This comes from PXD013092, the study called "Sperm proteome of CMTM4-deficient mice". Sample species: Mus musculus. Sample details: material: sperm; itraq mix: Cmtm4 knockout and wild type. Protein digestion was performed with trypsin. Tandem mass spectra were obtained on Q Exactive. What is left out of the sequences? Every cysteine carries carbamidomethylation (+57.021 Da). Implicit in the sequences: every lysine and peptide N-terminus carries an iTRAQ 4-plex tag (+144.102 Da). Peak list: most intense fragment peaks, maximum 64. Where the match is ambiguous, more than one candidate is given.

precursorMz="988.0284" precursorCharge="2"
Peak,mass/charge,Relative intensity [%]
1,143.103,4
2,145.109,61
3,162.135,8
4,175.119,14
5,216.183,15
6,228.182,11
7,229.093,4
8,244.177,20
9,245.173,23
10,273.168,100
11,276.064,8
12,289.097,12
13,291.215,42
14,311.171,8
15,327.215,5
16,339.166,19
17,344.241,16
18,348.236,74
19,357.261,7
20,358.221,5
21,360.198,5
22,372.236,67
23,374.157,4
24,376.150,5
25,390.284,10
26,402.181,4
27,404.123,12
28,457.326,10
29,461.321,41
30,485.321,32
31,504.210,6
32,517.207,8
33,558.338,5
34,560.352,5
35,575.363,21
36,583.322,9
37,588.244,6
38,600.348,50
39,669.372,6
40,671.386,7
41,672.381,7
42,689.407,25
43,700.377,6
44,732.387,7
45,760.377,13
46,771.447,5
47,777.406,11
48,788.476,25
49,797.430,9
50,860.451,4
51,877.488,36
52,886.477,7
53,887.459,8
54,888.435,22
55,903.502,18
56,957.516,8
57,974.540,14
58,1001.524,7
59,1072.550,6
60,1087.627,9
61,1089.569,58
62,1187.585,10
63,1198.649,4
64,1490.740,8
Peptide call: QVIDCQLADVNNLGK
Confidence in the match: 0.99
Formula: C78[13C]6H143N23[15N]2O27S
Calculated mass: 1974.0448 Da
Matched intensity: 72%
Bond coverage: 14 of 14
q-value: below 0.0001
Protein match: Cytosol aminopeptidase (Lap3, Q9CPY7)
Residues: 441-455
Precursor neutral mass: 1974.042 Da
Residues whose order the peaks leave open: none
Peak annotations: {"145.109": "cleaved tag", "229.093": "int. NN", "245.173": "a1", "273.168": "b1", "276.064": "int. DC", "289.097": "int. CQ", "291.215": "y1", "344.241": "a2", "348.236": "y2", "372.236": "b2", "402.181": "int. CQL", "404.123": "int. DCQ", "457.326": "a3", "461.321": "y3", "485.321": "b3", "517.207": "int. IDCQ", "558.338": "y4-NH3", "575.363": "y4", "583.322": "b4-NH3", "600.348": "b4", "672.381": "y5-NH3", "689.407": "y5", "732.387": "a5", "760.377": "b5", "771.447": "y6-NH3", "788.476": "y6", "886.477": "y7-NH3", "888.435": "b6", "903.502": "y7", "957.516": "y8-NH3", "974.540": "y8", "1001.524": "b7", "1072.550": "b8", "1087.627": "y9", "1187.585": "b9", "1198.649": "y10-NH3", "1490.740": "y12"}